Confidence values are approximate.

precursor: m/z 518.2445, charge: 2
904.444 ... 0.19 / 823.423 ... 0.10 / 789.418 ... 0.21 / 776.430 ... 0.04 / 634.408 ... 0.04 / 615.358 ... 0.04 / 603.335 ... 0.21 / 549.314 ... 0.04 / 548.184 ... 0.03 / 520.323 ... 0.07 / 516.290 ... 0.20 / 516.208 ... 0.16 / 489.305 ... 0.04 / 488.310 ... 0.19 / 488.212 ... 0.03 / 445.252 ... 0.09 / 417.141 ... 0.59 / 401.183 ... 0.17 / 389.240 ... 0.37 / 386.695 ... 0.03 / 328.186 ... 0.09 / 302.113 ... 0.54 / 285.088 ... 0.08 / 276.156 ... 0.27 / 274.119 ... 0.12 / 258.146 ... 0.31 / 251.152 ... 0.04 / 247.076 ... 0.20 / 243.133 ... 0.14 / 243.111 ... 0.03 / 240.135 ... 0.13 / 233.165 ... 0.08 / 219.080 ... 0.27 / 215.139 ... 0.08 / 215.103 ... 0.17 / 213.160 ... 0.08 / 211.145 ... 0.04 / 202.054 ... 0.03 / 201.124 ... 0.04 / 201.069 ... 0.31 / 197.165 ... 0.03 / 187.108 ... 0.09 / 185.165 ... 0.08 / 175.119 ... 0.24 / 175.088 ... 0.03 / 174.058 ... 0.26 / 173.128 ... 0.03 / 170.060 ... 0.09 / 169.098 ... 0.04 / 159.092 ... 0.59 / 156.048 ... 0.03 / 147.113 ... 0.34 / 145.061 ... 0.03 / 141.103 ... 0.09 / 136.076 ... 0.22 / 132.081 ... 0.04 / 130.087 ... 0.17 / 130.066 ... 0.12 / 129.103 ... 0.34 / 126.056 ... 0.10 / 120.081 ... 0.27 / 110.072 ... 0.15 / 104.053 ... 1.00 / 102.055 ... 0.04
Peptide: MDWDVLEK (prob. 99%)
Modifications: none | Precursor neutral mass: 1034.474 Da
Peak assignments: 102.055 imm. E, 104.053 imm. M, 129.103 y1-H2O, 130.087 y1-NH3, 147.113 y1, 159.092 imm. W, 185.165 internal-VL-CO, 187.108 internal-DV-CO, 213.160 internal-VL, 215.103 internal-DV, 215.139 internal-LE-CO, 219.080 a2, 243.133 internal-LE, 247.076 b2, 258.146 y2-H2O, 274.119 internal-DW-CO, 276.156 y2, 302.113 internal-DW, 328.186 internal-DVL, 386.695 y6-NH3^2, 389.240 y3, 401.183 internal-WDV, 417.141 internal-DWD, 488.310 y4, 516.208 internal-DWDV, 548.184 b4, 603.335 y5, 789.418 y6, 904.444 y7

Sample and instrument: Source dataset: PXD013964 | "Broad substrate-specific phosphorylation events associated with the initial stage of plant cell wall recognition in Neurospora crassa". The sample was taken from Neurospora crassa. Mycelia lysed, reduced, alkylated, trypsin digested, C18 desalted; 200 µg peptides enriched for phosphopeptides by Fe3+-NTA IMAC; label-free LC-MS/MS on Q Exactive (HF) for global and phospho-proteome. The sample: strain: FGSC 2489; genotype: wild type; medium: Vogel's salts, pre-grown on 2% sucrose; treatment: D-galacturonic acid + L-rhamnose; dose: 1 mM each; time: 2 minute. The protease used was trypsin.